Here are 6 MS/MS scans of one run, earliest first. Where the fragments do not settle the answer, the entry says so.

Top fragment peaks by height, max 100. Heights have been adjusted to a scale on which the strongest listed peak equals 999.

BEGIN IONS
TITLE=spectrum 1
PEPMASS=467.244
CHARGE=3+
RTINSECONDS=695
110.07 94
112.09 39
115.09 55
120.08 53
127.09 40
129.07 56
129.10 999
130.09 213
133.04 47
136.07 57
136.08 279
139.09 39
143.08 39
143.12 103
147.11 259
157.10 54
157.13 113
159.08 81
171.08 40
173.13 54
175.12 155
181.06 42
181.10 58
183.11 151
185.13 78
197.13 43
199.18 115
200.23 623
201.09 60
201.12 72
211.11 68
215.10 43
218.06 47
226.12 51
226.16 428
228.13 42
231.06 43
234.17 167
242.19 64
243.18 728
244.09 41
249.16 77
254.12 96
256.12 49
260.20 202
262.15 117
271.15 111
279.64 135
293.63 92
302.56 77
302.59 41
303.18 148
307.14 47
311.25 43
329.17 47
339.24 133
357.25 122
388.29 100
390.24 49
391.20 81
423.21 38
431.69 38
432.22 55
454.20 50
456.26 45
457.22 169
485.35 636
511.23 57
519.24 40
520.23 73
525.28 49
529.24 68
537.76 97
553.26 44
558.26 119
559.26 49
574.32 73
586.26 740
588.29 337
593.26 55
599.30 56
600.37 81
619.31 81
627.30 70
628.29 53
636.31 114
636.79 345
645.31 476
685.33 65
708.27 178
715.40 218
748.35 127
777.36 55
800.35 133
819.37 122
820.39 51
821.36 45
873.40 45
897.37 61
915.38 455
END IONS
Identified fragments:
112.09: imm. R-17
129.10: y1-18
130.09: y1-17
147.11: y1
242.19: y2-18
243.18: y4(2+)
254.12: b2-17
260.20: y2
271.15: b2
293.63: b4(2+)
339.24: internal PKL
388.29: y3
457.22: b3
485.35: y4
558.26: a4
586.26: b4
600.37: y5
685.33: b5
715.40: y6
800.35: b6
897.37: b7-18
915.38: b7
ID: NRE[+57.0215]EVDDPKLK (likely)

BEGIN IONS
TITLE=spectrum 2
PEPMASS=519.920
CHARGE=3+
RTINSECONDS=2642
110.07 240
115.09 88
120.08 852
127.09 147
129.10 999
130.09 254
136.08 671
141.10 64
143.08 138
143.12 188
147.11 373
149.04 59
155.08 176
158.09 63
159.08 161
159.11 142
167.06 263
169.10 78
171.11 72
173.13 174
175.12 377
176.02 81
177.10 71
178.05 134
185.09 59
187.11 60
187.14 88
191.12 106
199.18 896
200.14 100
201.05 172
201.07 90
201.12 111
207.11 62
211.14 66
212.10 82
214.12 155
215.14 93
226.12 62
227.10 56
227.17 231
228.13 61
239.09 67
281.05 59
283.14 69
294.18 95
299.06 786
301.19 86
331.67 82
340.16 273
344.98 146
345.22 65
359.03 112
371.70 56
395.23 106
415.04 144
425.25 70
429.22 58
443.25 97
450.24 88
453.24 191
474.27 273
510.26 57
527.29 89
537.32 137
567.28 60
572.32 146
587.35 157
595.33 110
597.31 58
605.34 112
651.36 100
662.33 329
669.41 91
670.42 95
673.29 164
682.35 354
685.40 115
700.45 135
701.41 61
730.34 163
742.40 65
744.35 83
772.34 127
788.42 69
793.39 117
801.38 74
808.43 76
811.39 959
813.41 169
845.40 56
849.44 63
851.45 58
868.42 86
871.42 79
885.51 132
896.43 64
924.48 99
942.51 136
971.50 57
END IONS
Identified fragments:
120.08: imm. F
129.10: y1-18
130.09: y1-17
136.08: imm. Y
147.11: y1
200.14: b2
294.18: y2
301.19: b3
395.23: y3
510.26: b5-17
527.29: b5
567.28: y4
730.34: y5
801.38: y6
ID: KATPEETAYD[+57.0215]TFK (likely)

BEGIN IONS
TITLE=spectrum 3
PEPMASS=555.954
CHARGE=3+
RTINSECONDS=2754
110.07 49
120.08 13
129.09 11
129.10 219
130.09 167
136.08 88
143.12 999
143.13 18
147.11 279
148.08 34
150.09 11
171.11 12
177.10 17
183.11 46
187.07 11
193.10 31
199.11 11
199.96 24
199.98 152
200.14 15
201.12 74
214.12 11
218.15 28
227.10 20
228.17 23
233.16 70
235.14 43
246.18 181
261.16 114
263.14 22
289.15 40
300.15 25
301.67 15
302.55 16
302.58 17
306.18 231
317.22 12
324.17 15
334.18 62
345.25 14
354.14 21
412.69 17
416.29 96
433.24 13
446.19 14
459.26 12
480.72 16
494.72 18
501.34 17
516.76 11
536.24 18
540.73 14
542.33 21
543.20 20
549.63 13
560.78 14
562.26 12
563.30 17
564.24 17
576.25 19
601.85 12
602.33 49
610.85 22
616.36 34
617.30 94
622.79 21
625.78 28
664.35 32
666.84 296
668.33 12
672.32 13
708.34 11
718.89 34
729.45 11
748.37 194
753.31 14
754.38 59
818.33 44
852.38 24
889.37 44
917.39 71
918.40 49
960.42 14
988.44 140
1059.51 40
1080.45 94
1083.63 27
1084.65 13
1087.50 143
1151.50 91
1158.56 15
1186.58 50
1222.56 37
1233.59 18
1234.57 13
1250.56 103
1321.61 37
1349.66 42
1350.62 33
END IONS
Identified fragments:
129.10: y1-18
130.09: y1-17
136.08: imm. Y
143.12: a1
147.11: y1
171.11: b1
187.07: internal DA
214.12: internal VN
228.17: y2-18
235.14: internal YV-28
246.18: y2
263.14: internal YV
306.18: a2
334.18: b2
345.25: y3
416.29: y4
433.24: b3
459.26: y8(2+)
617.30: y11(2+)
625.78: b10(2+)
666.84: y12(2+)
748.37: y13(2+)
1233.59: y11
1250.56: b10
1321.61: b11
ID: [+57.0215]-IYVNSDRETDAVVK (probable)
Modifications: carbamidomethylation on the N-terminus
Chemical formula: C71H116N20O26
Theoretical neutral mass: 1664.8370 Da

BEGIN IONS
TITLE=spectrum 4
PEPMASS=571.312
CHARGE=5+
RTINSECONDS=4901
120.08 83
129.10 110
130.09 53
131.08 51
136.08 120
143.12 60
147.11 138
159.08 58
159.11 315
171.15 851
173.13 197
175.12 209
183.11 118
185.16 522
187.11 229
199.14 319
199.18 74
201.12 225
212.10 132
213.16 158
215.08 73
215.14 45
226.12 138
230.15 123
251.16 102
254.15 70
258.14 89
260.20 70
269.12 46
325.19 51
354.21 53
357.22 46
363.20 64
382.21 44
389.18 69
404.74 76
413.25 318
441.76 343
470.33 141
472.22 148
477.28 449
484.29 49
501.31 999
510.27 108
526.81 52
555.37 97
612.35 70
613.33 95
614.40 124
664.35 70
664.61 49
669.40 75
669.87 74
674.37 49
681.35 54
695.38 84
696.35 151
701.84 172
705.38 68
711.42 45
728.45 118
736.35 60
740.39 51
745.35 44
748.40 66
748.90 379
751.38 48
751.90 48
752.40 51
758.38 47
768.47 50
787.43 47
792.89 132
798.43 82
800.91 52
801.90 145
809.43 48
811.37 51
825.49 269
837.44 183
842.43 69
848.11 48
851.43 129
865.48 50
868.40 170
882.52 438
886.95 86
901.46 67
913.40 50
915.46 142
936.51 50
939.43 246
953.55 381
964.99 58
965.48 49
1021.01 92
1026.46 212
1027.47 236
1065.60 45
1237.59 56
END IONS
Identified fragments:
131.08: internal TG-28
159.08: internal TG
159.11: internal SV-28
171.15: a2
173.13: internal IS-28
175.12: y1
183.11: internal IS-18
185.16: internal VI-28
187.11: internal SV
199.14: b2
201.12: internal IS
212.10: internal PN
213.16: internal VI
226.12: internal AGP
230.15: internal TK
251.16: y4(2+)
258.14: internal SVA
269.12: internal GPN
325.19: internal PNI
357.22: internal ISR
382.21: internal GPNI
404.74: y7-17(2+)
413.25: y7(2+)
441.76: y8(2+)
477.28: y9(2+)
484.29: y4-17
501.31: y4
526.81: y10(2+)
555.37: b5
614.40: y5
695.38: y13(2+)
711.42: y6-17
728.45: y6
800.91: b16(2+)
825.49: y7
882.52: y8
953.55: y9
964.99: y19-17(2+)
ID: VVISRPTGPSGQGNLDISVAGPNIPTKR with a sodium ion in place of a proton (+21.982 Da) (unlocalised) (possible)

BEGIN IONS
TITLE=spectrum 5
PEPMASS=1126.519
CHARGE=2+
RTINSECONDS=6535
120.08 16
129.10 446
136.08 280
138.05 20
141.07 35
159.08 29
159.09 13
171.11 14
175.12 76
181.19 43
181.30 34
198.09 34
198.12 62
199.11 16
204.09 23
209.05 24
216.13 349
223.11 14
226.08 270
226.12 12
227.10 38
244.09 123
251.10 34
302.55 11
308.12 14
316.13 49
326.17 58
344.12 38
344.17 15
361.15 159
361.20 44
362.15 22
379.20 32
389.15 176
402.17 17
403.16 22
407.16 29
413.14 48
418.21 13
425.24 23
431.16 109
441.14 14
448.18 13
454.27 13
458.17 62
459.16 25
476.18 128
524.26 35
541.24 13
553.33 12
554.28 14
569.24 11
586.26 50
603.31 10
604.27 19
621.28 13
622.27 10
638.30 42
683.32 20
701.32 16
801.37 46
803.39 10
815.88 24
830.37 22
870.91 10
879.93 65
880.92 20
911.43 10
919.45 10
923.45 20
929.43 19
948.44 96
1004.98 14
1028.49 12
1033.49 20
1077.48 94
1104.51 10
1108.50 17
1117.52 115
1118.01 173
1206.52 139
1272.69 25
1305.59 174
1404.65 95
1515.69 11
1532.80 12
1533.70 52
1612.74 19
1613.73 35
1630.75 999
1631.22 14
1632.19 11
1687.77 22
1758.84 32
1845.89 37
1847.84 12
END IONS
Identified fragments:
120.08: imm. F
136.08: imm. Y
159.08: a1
159.09: imm. W
175.12: y1
198.12: internal SK-18
199.11: internal PE-28
216.13: internal SK
223.11: internal YS-28
226.08: b2-18
227.10: internal PE
244.09: b2
251.10: internal YS
308.12: internal GYS
326.17: internal PEV
344.17: y2-17
361.20: y2
389.15: b3-18
407.16: b3
425.24: internal PEVV
454.27: internal KPEV
476.18: b4-18
524.26: y3
554.28: internal PEVVE
621.28: y4-17
638.30: y4
683.32: internal PEVVEE
701.32: b6-18
801.37: y5
815.88: y12(2+)
830.37: b7-18
879.93: y13(2+)
923.45: y14(2+)
929.43: b8-18
948.44: y6
1004.98: y15(2+)
1033.49: y16(2+)
1077.48: y7
1117.52: precursor-18(2+)
1118.01: precursor-17(2+)
1206.52: y8
1305.59: y9
1404.65: y10
1515.69: y11-18
1533.70: y11
1612.74: y12-18
1613.73: y12-17
1630.75: y12
1758.84: y13
1845.89: y14
ID: [+57.0215]-EGYSKPEVVEEFYNYWR (likely); E[+57.0215]GYSKPEVVEEFYNYWR (unlikely)

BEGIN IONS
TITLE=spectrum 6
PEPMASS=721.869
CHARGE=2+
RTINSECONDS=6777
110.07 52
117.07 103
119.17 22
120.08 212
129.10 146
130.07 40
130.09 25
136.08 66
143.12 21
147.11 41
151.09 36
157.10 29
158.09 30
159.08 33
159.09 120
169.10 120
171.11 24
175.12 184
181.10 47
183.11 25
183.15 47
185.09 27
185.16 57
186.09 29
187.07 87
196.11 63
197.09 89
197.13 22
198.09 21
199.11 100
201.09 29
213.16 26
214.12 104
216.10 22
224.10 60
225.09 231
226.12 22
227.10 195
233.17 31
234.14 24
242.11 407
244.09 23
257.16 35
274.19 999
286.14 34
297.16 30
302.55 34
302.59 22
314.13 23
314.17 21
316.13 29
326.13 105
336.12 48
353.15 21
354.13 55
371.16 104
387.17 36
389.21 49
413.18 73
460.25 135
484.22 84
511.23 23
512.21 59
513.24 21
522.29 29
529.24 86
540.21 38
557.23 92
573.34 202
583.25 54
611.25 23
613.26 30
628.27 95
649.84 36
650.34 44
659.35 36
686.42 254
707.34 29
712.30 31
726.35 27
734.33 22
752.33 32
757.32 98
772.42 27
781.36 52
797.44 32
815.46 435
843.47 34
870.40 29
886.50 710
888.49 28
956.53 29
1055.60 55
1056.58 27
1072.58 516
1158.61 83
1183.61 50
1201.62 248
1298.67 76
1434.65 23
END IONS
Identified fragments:
117.07: a1
158.09: y1-17
159.08: internal AD-28
159.09: imm. W
175.12: y1
187.07: internal AD
199.11: internal PE-28
201.09: internal AE
214.12: a2
224.10: b2-18
227.10: internal PE
242.11: b2
257.16: y2-17
274.19: y2
286.14: internal ADV
314.17: internal AEL
316.13: internal EW
353.15: b3-18
371.16: b3
387.17: internal EWA
389.21: y3
413.18: internal PEW
460.25: y4
484.22: internal PEWA
529.24: a4
557.23: b4
573.34: y5
628.27: b5
649.84: y11(2+)
650.34: y11(2+) iso1
686.42: y6
726.35: internal PEWAEL
757.32: b6
797.44: y7-18
815.46: y7
870.40: b7
886.50: y8
1072.58: y9
1183.61: y10-18
1201.62: y10
1298.67: y11
ID: [+57.0215]-SPEWAELIADVR (likely)

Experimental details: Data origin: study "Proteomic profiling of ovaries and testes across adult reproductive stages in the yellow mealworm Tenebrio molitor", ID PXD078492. Organism(s): Tenebrio molitor. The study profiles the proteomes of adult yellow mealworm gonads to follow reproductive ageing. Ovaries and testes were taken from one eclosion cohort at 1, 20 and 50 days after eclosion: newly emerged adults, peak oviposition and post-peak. Recorded for this sample: material: ovary; time: 1 days post-eclosion. Proteins were digested with trypsin. Measured on Q Exactive HF (HCD).